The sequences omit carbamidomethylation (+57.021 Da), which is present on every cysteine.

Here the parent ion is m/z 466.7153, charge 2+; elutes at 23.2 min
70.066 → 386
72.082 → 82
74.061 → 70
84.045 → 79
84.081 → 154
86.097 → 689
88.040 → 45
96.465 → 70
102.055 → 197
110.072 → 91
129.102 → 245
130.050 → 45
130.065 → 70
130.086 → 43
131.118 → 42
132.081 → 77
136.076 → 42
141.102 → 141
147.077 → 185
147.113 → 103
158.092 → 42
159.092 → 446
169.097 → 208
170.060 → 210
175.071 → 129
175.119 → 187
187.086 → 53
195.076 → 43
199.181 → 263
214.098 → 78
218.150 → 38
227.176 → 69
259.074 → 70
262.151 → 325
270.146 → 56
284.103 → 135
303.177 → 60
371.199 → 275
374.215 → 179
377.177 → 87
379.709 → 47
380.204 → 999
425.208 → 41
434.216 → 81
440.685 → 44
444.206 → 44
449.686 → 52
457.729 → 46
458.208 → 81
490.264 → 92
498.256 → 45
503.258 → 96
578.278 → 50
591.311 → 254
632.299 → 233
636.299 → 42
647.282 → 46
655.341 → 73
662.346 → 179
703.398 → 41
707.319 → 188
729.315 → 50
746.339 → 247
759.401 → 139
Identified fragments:
mz,ion
84.045,Imm-E-H2O
102.055,Imm-E
158.092,y1-NH3
159.092,Imm-W
175.119,y1
284.103,b2-NH3
303.177,y2
374.215,y3
458.208,parent-NH3^2
503.258,y4
632.299,y5
729.315,y6-NH3
746.339,y6
Putative peptide: WNEEAQR
Probability correct: 0.99
Monoisotopic mass: 931.4148 Da | Matched intensity: 23% | Source protein: Uncharacterized protein (WBGene00094842, A0A2A6CR72)

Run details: Species listed for the study: Caenorhabditis briggsae and Pristionchus pacificus. Conditions of this sample: material: whole animals (gravid adults); genotype: wild type; treatment: IgG control (rabbit IgG); time: adult; extract: immunoprecipitation. The proteins were cleaved with trypsin. Spectra were acquired by HCD fragmentation; the instrument was Q Exactive Plus.